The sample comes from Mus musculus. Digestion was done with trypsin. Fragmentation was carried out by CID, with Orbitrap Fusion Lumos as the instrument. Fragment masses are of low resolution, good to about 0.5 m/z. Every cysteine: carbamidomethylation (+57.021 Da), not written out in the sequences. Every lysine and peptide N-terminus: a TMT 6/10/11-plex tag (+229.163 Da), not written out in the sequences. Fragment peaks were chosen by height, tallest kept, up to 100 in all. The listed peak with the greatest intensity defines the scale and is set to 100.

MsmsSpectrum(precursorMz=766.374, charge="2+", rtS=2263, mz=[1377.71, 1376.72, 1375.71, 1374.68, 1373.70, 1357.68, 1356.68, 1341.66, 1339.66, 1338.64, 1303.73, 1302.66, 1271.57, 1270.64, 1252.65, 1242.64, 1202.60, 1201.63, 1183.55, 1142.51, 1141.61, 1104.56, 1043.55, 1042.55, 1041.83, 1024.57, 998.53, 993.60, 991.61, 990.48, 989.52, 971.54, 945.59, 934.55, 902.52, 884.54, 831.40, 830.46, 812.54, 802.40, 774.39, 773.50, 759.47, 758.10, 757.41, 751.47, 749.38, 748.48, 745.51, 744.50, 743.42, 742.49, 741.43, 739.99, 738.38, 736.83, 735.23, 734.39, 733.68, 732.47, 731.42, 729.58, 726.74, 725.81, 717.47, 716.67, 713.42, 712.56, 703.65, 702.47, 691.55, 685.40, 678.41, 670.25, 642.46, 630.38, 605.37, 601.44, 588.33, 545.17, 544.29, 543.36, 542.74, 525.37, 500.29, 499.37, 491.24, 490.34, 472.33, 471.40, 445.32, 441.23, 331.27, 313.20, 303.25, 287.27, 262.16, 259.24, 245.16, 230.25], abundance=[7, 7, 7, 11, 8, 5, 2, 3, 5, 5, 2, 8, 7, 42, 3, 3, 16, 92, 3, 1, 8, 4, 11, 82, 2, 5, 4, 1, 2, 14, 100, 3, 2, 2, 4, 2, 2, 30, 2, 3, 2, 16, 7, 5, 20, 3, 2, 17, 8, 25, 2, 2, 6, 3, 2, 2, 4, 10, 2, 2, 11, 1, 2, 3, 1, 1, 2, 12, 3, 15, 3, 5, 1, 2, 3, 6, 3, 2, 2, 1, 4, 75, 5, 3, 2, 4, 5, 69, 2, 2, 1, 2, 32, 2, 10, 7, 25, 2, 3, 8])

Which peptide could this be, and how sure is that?
  TPDSEAPDVESR (prob. 0.99)

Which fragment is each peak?
  245.16 y2-17
  262.16 y2
  303.25 a1
  331.27 b1
  472.33 y4-18
  490.34 y4
  491.24 y4+i
  525.37 b3-18
  543.36 b3
  544.29 b3+i
  588.33 y5-17
  601.44 y11(2+)
  605.37 y5
  630.38 b4
  685.40 y6-17
  702.47 y6
  703.65 y6+i
  731.42 a5
  741.43 b5-18
  742.49 b5-18+i
  757.41 precursor-18(2+)
  759.47 b5
  773.50 y7
  774.39 y7+i
  812.54 b6-18
  830.46 b6
  831.40 b6+i
  902.52 y8
  971.54 y9-18
  989.52 y9
  990.48 y9+i
  1024.57 b8-18
  1042.55 b8
  1043.55 b8+i
  1104.56 y10
  1141.61 b9
  1142.51 b9+i
  1183.55 y11-18
  1201.63 y11
  1202.60 y11+i
  1242.64 a10
  1252.65 b10-18
  1270.64 b10
  1271.57 b10+i
  1339.66 b11-18
  1357.68 b11

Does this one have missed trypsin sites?
No, none.

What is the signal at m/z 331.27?
m/z 331.27 is assigned as b1, that is, the first residue (T), charge 1+.

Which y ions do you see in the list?
y2, y4, y5, y6, y7, y8, y9, y10 and y11.

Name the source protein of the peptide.
Protein phosphatase 1 regulatory subunit 21 (Ppp1r21, Q3TDD9), residues 652 to 663.